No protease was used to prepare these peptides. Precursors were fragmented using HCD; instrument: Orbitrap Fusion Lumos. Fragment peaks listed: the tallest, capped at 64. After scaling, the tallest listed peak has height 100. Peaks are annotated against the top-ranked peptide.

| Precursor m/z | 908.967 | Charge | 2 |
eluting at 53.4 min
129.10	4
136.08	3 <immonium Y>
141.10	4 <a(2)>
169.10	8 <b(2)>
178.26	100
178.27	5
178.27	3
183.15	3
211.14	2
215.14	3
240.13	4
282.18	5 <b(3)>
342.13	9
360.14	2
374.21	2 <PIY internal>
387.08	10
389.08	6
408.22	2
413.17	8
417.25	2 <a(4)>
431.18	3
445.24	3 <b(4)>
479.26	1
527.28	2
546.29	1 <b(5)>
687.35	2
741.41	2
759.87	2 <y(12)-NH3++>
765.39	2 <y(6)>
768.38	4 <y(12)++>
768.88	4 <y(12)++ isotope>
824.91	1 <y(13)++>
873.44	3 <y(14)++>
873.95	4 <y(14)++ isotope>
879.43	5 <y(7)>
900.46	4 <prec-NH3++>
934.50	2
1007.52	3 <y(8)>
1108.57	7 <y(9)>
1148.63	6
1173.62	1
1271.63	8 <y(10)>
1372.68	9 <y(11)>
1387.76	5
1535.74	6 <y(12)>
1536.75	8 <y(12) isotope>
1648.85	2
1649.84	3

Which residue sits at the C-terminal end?
D = aspartate.

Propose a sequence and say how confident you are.
- APIYTYTKNFRLSQD (confidence 99%)